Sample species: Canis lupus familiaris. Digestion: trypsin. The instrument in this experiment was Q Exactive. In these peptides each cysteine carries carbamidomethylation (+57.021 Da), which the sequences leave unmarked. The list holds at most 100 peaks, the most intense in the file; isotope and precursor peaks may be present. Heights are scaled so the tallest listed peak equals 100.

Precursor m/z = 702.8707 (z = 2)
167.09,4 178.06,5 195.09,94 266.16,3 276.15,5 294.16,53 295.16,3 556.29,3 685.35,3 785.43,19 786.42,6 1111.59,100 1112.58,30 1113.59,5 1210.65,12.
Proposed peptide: GHVPTQPGTLNQR (90%)
PTMs: none
Precursor error: -0.1 ppm
Explained intensity: 96%
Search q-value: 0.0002
Fragment matches:
m/z 167.09: a2
m/z 195.09: b2
m/z 266.16: a3
m/z 276.15: b3-18
m/z 294.16: b3
m/z 295.16: b3 isotope
m/z 556.29: y10^2
m/z 785.43: y7
m/z 1111.59: y10
m/z 1112.58: y10 isotope
m/z 1113.59: y10 2nd isotope
m/z 1210.65: y11